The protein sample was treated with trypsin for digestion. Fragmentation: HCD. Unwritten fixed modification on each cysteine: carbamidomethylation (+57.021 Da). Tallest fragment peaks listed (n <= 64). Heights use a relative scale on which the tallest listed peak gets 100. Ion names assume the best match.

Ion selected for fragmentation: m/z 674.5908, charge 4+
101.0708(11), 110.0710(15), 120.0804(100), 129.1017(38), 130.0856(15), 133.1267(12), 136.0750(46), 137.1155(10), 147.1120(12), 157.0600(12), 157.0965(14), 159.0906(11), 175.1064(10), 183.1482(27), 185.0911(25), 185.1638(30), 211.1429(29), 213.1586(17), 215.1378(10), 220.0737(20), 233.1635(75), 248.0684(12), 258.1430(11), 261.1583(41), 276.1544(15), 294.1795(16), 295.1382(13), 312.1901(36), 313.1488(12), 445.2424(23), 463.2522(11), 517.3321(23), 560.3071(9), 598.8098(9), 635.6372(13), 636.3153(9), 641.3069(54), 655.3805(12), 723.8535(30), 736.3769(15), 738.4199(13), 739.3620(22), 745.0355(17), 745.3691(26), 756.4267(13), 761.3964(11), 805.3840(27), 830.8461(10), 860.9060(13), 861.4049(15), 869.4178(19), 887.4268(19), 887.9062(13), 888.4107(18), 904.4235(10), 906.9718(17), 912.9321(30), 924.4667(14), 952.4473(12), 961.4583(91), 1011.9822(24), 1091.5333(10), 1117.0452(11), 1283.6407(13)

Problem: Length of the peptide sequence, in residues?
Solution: Residue count: 23.

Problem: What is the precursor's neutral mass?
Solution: 2694.334 Da, where the mass equals 4 times (m/z − 1.00728).

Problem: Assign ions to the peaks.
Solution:
m/z 101.0708: imm(Q)
m/z 120.0804: imm(F)
m/z 129.1017: y1-H2O
m/z 130.0856: y1-NH3
m/z 136.0750: imm(Y)
m/z 147.1120: y1
m/z 157.0965: internal-PS-CO
m/z 183.1482: internal-PL-CO
m/z 185.0911: internal-PS
m/z 211.1429: internal-PL
m/z 215.1378: internal-LT
m/z 233.1635: a2
m/z 258.1430: y2-H2O
m/z 261.1583: b2
m/z 276.1544: y2
m/z 294.1795: internal-TPL-H2O
m/z 295.1382: internal-PSQ-H2O
m/z 312.1901: internal-TPL
m/z 313.1488: internal-PSQ
m/z 445.2424: b4-H2O
m/z 463.2522: b4
m/z 517.3321: y4
m/z 560.3071: b5
m/z 598.8098: y10(2+)
m/z 641.3069: y16(3+)
m/z 655.3805: b6-H2O
m/z 723.8535: y12(2+)
m/z 745.0355: y19(3+)
m/z 745.3691: y19(3+) M+1
m/z 756.4267: b7-H2O
m/z 761.3964: y6
m/z 805.3840: y13(2+)
m/z 860.9060: y14-NH3(2+)
m/z 861.4049: y14-NH3(2+) M+1
m/z 869.4178: y14(2+)
m/z 904.4235: y15-NH3(2+)
m/z 912.9321: y15(2+)
m/z 924.4667: y7
m/z 952.4473: y16-H2O(2+)
m/z 961.4583: y16(2+)
m/z 1011.9822: y17(2+)
m/z 1117.0452: y19(2+)
m/z 1283.6407: y11

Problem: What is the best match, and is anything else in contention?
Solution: IFTTPLTPSQYYSGSKYEDLKEK - 0.99

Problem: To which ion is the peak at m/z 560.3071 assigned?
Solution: mz=560.3071; ion=b5; description=the first 5 residues (IFTTP), charge 1+

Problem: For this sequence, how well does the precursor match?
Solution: Calc. m/z 674.5930, error -3.3 ppm.